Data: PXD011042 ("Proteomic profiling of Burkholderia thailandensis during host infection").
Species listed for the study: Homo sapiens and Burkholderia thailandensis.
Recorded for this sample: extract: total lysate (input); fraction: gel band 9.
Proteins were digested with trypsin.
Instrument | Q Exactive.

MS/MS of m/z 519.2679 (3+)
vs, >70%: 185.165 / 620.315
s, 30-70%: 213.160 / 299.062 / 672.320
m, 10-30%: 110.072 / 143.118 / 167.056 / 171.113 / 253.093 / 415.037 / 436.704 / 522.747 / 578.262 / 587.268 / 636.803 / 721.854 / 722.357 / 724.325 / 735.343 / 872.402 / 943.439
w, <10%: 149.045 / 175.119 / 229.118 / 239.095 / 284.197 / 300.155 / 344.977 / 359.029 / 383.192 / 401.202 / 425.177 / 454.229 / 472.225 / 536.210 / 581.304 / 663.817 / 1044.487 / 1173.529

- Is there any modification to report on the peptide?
  Negative.

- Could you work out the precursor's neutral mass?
  1554.782 Da, from (m/z − 1.00728) × 3.

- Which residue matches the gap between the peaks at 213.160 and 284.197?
  A difference of 71.037 is observed; it matches alanine (A), residue mass 71.037.

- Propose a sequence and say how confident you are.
  1) IVAVETAHDPYANR, probability 0.99

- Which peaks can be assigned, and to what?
  110.072 is imm H, 143.118 is VA-CO internal, 171.113 is VA internal, 175.119 is y1, 185.165 is a2, 213.160 is b2, 229.118 is VE internal, 253.093 is HD internal, 284.197 is b3, 300.155 is AVE internal, 401.202 is AVET internal, 425.177 is TAHD internal, 436.704 is y7++, 472.225 is y8++, 522.747 is y9++, 578.262 is y10-H2O++, 587.268 is y10++, 620.315 is y5, 636.803 is y11++, 672.320 is y12++, 721.854 is y13++, 722.357 is y13++ 13C, 735.343 is y6, 872.402 is y7, 943.439 is y8, 1044.487 is y9, 1173.529 is y10